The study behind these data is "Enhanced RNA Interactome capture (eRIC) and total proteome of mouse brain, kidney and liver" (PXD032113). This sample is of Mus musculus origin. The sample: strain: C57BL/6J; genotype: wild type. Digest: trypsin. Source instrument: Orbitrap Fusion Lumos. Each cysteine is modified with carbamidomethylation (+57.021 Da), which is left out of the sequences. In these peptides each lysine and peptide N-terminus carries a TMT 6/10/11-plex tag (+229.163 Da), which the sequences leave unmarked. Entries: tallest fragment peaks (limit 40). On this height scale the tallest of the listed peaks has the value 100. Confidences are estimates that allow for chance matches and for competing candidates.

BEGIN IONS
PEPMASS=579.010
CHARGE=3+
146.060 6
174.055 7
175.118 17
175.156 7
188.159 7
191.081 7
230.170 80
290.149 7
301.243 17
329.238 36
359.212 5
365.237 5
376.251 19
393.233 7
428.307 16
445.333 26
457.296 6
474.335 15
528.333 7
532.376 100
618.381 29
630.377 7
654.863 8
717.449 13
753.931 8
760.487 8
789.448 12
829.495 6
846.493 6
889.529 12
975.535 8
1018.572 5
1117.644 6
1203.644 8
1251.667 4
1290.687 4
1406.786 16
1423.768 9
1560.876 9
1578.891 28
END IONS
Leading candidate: VVW[+3.9949]VEEIDKR (45%) / VVW[+3.9949]VEELDKR (45%)
Mass alone cannot separate the I and L versions.
Peak labels (first sequence): 175.118 -> y1 | 532.376 -> y2 | 760.487 -> y4 | 889.529 -> y5 | 1018.572 -> y6 | 1117.644 -> y7 | 1406.786 -> y9 | 329.238 -> b1 | 428.307 -> b2 | 618.381 -> b3 | 717.449 -> b4 | 846.493 -> b5 | 975.535 -> b6 | 1203.644 -> b8 | 630.377 -> y3-NH3 | 1290.687 -> y8-NH3 | 301.243 -> a1 | 290.149 -> int(VW[+3.9949]) | 230.170 -> cleaved tag